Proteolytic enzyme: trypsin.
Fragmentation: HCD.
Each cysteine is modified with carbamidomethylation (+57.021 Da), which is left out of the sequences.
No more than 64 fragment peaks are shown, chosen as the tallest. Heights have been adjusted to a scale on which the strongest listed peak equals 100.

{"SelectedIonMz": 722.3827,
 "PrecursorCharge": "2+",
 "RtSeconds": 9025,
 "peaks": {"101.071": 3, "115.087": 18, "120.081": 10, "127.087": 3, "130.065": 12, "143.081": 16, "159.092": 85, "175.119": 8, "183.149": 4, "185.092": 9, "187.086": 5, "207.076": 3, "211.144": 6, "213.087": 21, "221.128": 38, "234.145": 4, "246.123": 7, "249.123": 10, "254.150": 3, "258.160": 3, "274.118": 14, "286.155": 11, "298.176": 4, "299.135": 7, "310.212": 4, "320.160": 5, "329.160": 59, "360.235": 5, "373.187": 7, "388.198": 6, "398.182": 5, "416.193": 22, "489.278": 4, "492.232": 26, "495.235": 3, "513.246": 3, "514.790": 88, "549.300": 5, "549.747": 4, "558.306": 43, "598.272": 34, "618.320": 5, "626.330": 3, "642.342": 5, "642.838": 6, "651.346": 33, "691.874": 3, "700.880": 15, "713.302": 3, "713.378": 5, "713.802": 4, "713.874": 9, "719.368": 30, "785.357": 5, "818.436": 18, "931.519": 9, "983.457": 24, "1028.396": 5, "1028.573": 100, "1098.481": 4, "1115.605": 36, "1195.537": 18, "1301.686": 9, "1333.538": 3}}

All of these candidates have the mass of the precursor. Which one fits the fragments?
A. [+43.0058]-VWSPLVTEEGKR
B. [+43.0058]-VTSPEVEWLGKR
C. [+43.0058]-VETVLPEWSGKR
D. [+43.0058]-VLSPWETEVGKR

Option A: [+43.0058]-VWSPLVTEEGKR. Matching the b and y ions to the spectrum gives 18 for A, 6 for B, 5 for C and 7 for D.

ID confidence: secure
Fragment ions:
ion	m/z
y1	175.12
y3	360.24
y4	489.28
y5	618.32
y6	719.37
y7	818.44
y8	931.52
y9	1028.57
y9^2+	514.79
y10	1115.61
y10^2+	558.31
y11	1301.69
y11^2+	651.35
b1	143.08
b2	329.16
b3	416.19
b4	513.25
b5	626.33
y10-H2O^2+	549.30
y11-H2O^2+	642.34
y11-NH3^2+	642.84
b3-H2O	398.18
b4-H2O	495.24
a1	115.09
a3	388.20
parent-H2O^2+	713.38
parent-NH3^2+	713.87
internal-PL-CO	183.15
internal-SP	185.09
internal-PL	211.14
internal-WS-CO	246.12
internal-WS	274.12
internal-SPL	298.18
internal-PLV	310.21
Imm-W	159.09